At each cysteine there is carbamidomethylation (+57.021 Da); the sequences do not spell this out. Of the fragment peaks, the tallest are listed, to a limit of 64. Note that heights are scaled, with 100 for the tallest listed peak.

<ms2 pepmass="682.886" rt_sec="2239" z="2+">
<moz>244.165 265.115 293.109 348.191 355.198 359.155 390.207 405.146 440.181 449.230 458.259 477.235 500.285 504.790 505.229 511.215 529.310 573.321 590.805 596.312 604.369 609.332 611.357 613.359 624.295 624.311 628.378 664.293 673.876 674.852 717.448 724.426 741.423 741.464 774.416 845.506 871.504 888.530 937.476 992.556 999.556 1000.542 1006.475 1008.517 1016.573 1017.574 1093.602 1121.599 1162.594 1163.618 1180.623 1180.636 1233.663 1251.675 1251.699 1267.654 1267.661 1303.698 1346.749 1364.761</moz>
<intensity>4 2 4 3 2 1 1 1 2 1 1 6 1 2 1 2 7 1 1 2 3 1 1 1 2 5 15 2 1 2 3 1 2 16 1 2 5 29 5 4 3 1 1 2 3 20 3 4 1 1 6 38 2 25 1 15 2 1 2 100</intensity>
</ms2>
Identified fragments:
244.17	y2 +PK
529.31	y4 +RE
628.38	y5 +V
741.46	y6 +I
888.53	y7 +F
1017.57	y8 +E
1180.64	y9 +Y
1251.68	y10 +A
348.19	b3 +LAY
477.24	b4 +E
992.56	b8
1121.60	b9 +E
355.20	y3-H2O
611.36	y5-NH3
871.50	y7-NH3
999.56	y8-H2O
1000.54	y8-NH3
500.29	y8-H2O^2
1163.62	y9-NH3
1233.66	y10-H2O
1093.60	a9
673.88	parent-H2O^2
1364.76	parent
440.18	YEF internal
511.22	AYEF internal
Peptide: LAYEFIVREPK 99%
Modified residues: none; Calculated mass: 1363.7500 Da; Share of listed intensity explained: 78%; Backbone bonds with an ion: 9 of 10; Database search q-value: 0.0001; Protein match: T9SS C-terminal target domain-containing protein (D1632_13320, A0A3M7L755); Protein positions: 164-174; Protein's organism: Chryseobacterium nematophagum; Observed mass: 1363.757 Da; Residues whose order the peaks leave open: P10-K11

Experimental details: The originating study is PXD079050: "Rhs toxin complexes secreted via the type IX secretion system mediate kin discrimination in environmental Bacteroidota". The sample was sourced from Chryseobacterium nematophagum. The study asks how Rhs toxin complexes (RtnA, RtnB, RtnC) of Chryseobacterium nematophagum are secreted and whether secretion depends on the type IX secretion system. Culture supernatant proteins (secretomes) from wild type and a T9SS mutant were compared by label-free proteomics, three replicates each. Experimental condition: material: culture supernatant (secreted proteins); genotype: wild type; time: overnight culture; extract: TCA precipitation. The sample was digested using trypsin. MS instrument: timsTOF HT.